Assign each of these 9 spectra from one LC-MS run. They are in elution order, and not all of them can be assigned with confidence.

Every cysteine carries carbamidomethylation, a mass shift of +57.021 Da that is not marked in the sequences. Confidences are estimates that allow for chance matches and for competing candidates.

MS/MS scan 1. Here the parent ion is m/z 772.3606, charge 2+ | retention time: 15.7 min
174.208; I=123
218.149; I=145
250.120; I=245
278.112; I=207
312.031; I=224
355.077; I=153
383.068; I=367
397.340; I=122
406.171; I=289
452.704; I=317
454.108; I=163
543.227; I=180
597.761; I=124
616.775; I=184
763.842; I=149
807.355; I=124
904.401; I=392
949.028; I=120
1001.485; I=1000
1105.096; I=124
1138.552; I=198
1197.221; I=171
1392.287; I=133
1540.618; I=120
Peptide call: NYQHPENINTGEK - fairly confident, 90%
PTMs: none
Molecular formula: C65H98N20O24
Observed mass: 1542.707 Da
Assignments: 250.120 = a2, 278.112 = b2, 406.171 = b3, 543.227 = b4, 597.761 = b10-NH3(2+), 763.842 = p-NH3(2+), 1001.485 = y9, 1138.552 = y10

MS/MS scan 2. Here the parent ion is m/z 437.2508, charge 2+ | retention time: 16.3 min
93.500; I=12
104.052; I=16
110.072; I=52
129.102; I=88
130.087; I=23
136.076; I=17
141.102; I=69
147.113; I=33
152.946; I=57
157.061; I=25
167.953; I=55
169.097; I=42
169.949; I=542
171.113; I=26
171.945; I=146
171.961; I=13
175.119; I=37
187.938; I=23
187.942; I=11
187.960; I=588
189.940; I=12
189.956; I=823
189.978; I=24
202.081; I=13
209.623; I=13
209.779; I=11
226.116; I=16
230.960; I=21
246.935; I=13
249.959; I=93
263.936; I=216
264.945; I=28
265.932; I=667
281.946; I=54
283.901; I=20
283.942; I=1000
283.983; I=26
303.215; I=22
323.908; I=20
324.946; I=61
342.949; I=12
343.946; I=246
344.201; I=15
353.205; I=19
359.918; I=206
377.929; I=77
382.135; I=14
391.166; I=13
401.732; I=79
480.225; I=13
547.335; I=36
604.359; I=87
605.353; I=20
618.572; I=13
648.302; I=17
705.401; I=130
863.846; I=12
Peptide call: APTGPFKR - fairly confident, 90%
PTMs: none
Molecular formula: C40H64N12O10
Observed mass: 872.487 Da
Assignments: 141.102 = a2, 169.097 = b2, 175.119 = y1, 303.215 = y2, 344.201 = y6-H2O(2+), 353.205 = y6(2+), 401.732 = y7(2+), 547.335 = y4, 604.359 = y5, 705.401 = y6

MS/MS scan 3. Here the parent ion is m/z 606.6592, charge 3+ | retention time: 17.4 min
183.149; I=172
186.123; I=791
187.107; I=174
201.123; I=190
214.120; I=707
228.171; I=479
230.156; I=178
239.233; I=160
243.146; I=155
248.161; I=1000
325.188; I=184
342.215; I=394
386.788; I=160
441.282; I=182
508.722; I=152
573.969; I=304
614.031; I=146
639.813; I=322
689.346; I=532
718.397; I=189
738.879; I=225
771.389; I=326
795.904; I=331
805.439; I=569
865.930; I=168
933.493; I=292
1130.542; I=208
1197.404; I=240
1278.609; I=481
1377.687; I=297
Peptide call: VKNVVSEEQSINKDTK - confident, 99%
PTMs: none
Molecular formula: C76H132N22O29
Observed mass: 1816.956 Da
Assignments: 186.123 = internal NV-CO, 187.107 = internal VS, 201.123 = internal SI, 214.120 = internal NV, 228.171 = b2, 243.146 = internal KN, 248.161 = y2, 325.188 = b3-NH3, 342.215 = b3, 441.282 = b4, 639.813 = y11(2+), 689.346 = y12(2+), 738.879 = y13(2+), 795.904 = y14(2+), 805.439 = y7, 933.493 = y8, 1278.609 = y11, 1377.687 = y12

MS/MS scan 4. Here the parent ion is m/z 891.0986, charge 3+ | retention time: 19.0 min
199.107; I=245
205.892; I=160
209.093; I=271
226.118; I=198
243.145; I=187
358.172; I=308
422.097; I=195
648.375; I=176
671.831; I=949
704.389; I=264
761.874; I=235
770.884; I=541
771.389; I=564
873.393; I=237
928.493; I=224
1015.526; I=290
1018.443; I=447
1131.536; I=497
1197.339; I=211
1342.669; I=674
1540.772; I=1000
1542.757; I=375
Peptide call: NKDAESSTGQIPTPTESSHGISDGKK - fairly confident, 90%
PTMs: none
Molecular formula: C109H179N33O45
Observed mass: 2670.274 Da
Assignments: 199.107 = internal PT, 226.118 = b2-NH3, 243.145 = b2, 358.172 = b3, 671.831 = y13(2+), 704.389 = y7, 761.874 = y15-H2O(2+), 770.884 = y15(2+), 771.389 = y15(2+) isotope, 928.493 = y9, 1015.526 = y10, 1018.443 = b10, 1131.536 = b11, 1342.669 = y13, 1540.772 = y15

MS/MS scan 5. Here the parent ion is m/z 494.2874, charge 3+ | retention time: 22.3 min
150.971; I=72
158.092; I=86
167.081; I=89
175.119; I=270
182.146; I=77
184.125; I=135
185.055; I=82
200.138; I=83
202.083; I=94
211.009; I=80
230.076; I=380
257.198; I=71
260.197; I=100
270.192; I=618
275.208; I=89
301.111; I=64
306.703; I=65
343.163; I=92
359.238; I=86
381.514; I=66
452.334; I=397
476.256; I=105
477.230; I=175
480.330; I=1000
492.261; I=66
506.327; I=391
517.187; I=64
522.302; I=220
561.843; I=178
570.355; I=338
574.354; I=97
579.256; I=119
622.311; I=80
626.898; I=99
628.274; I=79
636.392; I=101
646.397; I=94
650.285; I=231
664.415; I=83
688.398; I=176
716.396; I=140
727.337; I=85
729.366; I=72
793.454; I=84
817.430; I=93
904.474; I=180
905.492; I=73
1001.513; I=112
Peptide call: RLPLPSENGEIKK - confident, 99%
PTMs: none
Molecular formula: C65H113N19O20
Observed mass: 1479.840 Da
Assignments: 175.119 = b3-H2O(2+), 184.125 = b3(2+), 257.198 = y2-H2O, 270.192 = b2, 275.208 = y2, 301.111 = internal ENG, 452.334 = a4, 480.330 = b4, 492.261 = y9-H2O(2+), 574.354 = y5, 646.397 = b6-H2O, 664.415 = b6, 688.398 = y6, 793.454 = b7, 817.430 = y7, 904.474 = y8, 1001.513 = y9

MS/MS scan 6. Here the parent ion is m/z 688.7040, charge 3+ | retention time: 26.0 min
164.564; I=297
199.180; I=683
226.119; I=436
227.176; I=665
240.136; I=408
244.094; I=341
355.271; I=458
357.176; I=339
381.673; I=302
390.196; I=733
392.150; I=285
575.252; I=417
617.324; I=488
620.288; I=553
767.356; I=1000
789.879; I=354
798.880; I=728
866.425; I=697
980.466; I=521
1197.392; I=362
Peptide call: KLLIESGTNKNVFTENEK - fairly confident, 90%
PTMs: none
Molecular formula: C90H150N24O31
Observed mass: 2063.090 Da
Assignments: 199.180 = internal LL-CO, 227.176 = internal LL, 244.094 = internal EN, 355.271 = b3, 390.196 = y3, 620.288 = y5, 767.356 = y6, 789.879 = y14-H2O(2+), 798.880 = y14(2+), 866.425 = y7, 980.466 = y8

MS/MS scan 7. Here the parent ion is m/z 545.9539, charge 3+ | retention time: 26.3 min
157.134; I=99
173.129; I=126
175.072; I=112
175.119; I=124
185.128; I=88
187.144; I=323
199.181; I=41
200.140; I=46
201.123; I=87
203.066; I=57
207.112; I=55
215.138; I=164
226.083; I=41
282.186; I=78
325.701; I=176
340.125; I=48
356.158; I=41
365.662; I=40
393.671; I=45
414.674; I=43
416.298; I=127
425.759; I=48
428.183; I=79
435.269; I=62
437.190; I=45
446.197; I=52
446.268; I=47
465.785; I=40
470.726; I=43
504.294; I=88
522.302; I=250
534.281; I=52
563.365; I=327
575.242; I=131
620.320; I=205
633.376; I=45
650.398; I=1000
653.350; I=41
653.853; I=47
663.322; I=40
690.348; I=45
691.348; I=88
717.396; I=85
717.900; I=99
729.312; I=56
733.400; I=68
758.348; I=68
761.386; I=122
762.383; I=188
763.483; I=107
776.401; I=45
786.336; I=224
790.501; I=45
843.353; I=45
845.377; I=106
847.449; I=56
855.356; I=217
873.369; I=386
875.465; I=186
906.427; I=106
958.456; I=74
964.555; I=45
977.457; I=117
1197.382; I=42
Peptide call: DSSREPGGSLSFLRK - confident, 99%
PTMs: none
Molecular formula: C69H114N22O24
Observed mass: 1634.840 Da
Assignments: 173.129 = internal SL-CO, 175.072 = a2, 200.140 = y3-NH3(2+), 201.123 = internal SL, 203.066 = b2, 282.186 = y4(2+), 325.701 = y5(2+), 356.158 = b7-H2O(2+), 393.671 = b8(2+), 416.298 = y3, 425.759 = y7(2+), 428.183 = b4-H2O, 437.190 = b9(2+), 446.197 = b4, 504.294 = internal SFLR, 522.302 = y10-H2O(2+), 563.365 = y4, 575.242 = b5, 633.376 = y5-NH3, 650.398 = y5, 717.396 = y13(2+), 717.900 = y13(2+) isotope, 729.312 = b7, 763.483 = y6, 786.336 = b8, 845.377 = a9, 855.356 = b9-H2O, 873.369 = b9, 964.555 = y9

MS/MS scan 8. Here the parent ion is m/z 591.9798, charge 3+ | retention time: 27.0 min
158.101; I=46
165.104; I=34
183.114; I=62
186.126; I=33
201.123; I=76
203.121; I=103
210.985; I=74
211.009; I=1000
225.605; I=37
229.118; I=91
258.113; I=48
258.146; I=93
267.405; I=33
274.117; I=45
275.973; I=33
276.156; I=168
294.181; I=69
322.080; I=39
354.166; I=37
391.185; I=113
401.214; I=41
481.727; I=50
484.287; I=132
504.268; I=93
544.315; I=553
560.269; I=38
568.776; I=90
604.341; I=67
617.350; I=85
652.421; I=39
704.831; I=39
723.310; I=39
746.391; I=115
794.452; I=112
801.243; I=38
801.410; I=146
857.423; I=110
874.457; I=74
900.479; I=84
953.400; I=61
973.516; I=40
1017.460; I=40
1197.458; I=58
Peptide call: KKNVDSEVQEIIDEK - confident, 99%
PTMs: none
Molecular formula: C75H128N20O29
Observed mass: 1772.918 Da
Assignments: 186.126 = b3(2+), 258.146 = y2-H2O, 276.156 = y2, 391.185 = y3, 401.214 = b7(2+), 504.268 = y4, 617.350 = y5, 746.391 = y6, 801.410 = b7, 857.423 = y7-NH3, 874.457 = y7, 900.479 = b8, 973.516 = y8

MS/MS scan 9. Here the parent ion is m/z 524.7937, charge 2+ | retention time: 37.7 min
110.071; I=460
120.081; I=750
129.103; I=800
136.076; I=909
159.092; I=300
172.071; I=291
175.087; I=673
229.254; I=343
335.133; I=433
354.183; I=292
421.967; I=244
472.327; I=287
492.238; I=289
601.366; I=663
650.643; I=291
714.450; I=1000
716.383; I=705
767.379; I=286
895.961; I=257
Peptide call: NGYLEAILR - tentative, 50% or NGYLEALLR - tentative, 50%
Leucine and isoleucine cannot be told apart here.
Observed mass: 1047.573 Da
Assignments, assuming the first: 136.076 = imm(Y), 172.071 = b2, 335.133 = b3, 472.327 = y4, 601.366 = y5, 714.450 = y6

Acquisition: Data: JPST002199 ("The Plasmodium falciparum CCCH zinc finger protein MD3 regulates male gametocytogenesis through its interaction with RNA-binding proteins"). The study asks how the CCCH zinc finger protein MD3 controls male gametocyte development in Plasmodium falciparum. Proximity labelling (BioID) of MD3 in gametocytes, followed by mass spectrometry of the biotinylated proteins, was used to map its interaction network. BioID proximity labelling in gametocytes, streptavidin enrichment of biotinylated proteins, then LC-MS/MS proteomics. Sample details: organism: Plasmodium falciparum. The digesting enzyme was trypsin. The technique used to fragment the peptides was HCD.